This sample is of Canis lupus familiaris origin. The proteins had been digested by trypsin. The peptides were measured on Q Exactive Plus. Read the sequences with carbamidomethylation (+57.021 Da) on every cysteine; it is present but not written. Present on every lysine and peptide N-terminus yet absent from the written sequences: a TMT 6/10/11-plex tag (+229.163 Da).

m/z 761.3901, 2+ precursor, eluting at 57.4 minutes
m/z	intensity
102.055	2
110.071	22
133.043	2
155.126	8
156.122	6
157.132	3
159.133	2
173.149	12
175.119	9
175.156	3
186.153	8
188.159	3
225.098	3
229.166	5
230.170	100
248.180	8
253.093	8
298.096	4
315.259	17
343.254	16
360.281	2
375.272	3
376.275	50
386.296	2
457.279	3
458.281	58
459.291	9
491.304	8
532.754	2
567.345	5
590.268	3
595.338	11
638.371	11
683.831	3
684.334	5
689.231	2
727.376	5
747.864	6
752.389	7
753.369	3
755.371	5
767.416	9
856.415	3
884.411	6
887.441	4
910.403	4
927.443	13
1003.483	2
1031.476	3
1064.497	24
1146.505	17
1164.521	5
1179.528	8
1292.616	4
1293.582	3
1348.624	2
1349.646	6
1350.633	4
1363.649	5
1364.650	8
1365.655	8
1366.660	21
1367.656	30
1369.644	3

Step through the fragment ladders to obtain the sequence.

A neutral mass of 1520.766 Da follows from the precursor at m/z 761.3901 with charge 2+.

y-ion ladder, read starting at the C-terminus, from H2O plus a proton (19.018):
y1 376.275: +357.257 = K(+229.16)
y2 491.304: +115.029 = D
y3 638.371: +147.067 = F
y4 767.416: +129.045 = E
y5 927.443: +160.027 = C(+57.02)
y6 1064.497: +137.054 = H
y7 1179.528: +115.031 = maybe D
From the last y ion to the whole peptide (MH+): 342.24 = L/I with the terminal +229.16

With a proton (1.007) as the starting point, the b ladder from the N-terminus reads:
b1 343.254: +342.247 = L/I with the terminal +229.16
b2 458.281: +115.027 = maybe D
b3 595.338: +137.057 = H
b4 755.371: +160.033 = C(+57.02)
b5 884.411: +129.040 = E
b6 1031.476: +147.065 = F
b7 1146.505: +115.029 = D
Last b ion to MH+ minus water: 357.26 = K(+229.16)

Partial sequence: L[115.027 Da]HCEFDK. Any L could be I.

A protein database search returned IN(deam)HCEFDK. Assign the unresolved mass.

- N(deam): calculated 115.027, observed 115.027
Whole peptide: calculated 1520.770 Da, measured 1520.766.

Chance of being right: 0.99
Assignments: E immonium at 102.055, H immonium at 110.071, C(cam) immonium at 133.043, internal-N(deam)H-CO at 225.098, whole tag at 230.170, internal-N(deam)H at 253.093, internal-HC at 298.096, a1+ at 315.259, b1+ at 343.254, y1+ at 376.275, b2+ at 458.281, y2+ at 491.304, y6++ at 532.754, a3+ at 567.345, y7++ at 590.268, b3+ at 595.338, y3+ at 638.371, a4+ at 727.376, p-H2O++ at 752.389, b4+ at 755.371, y4+ at 767.416, a5+ at 856.415, b5+ at 884.411, y5+ at 927.443, a6+ at 1003.483, b6+ at 1031.476, y6+ at 1064.497, b7+ at 1146.505, y7+ at 1179.528